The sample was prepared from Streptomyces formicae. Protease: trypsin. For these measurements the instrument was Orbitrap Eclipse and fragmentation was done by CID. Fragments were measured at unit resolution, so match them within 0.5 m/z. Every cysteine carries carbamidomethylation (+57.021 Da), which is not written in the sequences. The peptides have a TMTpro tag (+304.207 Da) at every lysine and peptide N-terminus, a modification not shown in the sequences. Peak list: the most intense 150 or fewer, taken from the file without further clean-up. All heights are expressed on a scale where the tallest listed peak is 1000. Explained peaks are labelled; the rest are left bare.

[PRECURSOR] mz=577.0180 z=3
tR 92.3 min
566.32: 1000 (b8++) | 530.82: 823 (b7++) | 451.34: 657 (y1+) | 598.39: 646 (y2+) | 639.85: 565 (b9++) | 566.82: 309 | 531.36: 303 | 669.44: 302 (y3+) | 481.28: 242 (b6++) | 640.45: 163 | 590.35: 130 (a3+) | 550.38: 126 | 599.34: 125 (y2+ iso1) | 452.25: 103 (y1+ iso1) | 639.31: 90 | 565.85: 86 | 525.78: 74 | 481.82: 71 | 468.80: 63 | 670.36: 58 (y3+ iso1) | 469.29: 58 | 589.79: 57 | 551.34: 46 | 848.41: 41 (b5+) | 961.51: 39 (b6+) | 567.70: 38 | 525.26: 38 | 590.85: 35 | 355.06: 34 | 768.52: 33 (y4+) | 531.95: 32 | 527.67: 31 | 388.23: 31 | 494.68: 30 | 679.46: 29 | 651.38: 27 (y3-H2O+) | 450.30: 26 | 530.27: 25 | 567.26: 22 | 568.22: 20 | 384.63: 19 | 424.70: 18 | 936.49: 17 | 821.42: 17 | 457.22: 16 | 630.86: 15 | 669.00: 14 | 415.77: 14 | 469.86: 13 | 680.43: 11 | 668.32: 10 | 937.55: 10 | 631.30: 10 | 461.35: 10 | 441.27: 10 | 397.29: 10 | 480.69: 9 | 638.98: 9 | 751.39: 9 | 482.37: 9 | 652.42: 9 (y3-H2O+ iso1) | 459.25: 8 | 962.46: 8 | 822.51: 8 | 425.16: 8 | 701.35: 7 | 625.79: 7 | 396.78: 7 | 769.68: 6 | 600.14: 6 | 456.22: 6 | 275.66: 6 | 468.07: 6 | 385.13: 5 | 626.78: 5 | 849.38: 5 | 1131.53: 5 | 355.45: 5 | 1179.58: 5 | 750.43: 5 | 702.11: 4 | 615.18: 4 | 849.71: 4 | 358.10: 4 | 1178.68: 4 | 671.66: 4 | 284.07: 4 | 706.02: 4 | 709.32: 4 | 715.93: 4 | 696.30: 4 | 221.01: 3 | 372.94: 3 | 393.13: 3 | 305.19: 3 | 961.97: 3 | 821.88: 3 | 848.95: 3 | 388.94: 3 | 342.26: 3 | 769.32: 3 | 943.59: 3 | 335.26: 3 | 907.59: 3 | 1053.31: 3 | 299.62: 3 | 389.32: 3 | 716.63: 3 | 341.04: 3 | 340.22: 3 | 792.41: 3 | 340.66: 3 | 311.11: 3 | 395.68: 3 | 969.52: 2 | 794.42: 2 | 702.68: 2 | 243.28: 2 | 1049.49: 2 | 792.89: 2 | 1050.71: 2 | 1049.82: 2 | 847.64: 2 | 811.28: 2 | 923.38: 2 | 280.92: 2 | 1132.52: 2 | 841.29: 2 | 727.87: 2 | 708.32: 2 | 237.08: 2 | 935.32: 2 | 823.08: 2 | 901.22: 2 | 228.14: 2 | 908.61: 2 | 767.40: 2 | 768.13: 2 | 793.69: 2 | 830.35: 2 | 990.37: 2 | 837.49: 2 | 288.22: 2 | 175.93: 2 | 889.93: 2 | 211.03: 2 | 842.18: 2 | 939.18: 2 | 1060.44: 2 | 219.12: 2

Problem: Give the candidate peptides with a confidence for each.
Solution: {"AELTELVAFK": "99%"}

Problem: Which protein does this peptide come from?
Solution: Catalyzes the cleavage of p-aminobenzoyl-glutamate to p-aminobenzoate and glutamate, subunit A (KY5_0868, A0A291Q315), residues 19 to 28.